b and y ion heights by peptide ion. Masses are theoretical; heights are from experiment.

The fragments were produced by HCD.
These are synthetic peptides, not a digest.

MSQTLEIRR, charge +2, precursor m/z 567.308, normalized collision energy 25
BEGIN PEAKS
[175.119, 999] y1
[219.080, 73] b2
[331.220, 84] y2
[343.719, 55] y5^2
[347.138, 107] b3
[394.243, 76] y6^2
[444.304, 584] y3
[448.186, 98] b4
[458.272, 301] y7^2
[501.788, 331] y8^2
[561.270, 135] b5
[573.347, 211] y4
[686.431, 141] y5
[690.313, 152] b6
[787.478, 156] y6
[959.498, 769] b8
END PEAKS

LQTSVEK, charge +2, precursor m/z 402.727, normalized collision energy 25
BEGIN PEAKS
[147.113, 98] y1
[242.150, 323] b2
[276.155, 71] y2
[343.198, 20] b3
[346.185, 34] y6^2
[375.224, 21] y3
[462.256, 85] y4
[563.304, 999] y5
[691.362, 282] y6
END PEAKS

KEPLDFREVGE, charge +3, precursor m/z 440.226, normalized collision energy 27
BEGIN PEAKS
[148.060, 999] y1
[205.082, 198] y2
[258.145, 60] b2
[355.198, 69] b3
[443.743, 27] b7^2
[468.282, 43] b4
[508.264, 171] b8^2
[557.798, 176] b9^2
[583.309, 66] b5
[586.309, 255] b10^2
[736.362, 33] y6
[851.389, 26] y7
END PEAKS

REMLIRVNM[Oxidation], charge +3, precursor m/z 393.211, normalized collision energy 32
BEGIN PEAKS
[166.053, 829] y1
[280.096, 74] y2
[286.151, 735] b2
[400.234, 879] b6^2
[417.191, 999] b3
[449.768, 209] b7^2
[506.790, 749] b8^2
[530.276, 650] b4
[535.266, 195] y4
[643.360, 140] b5
[648.350, 208] y5
END PEAKS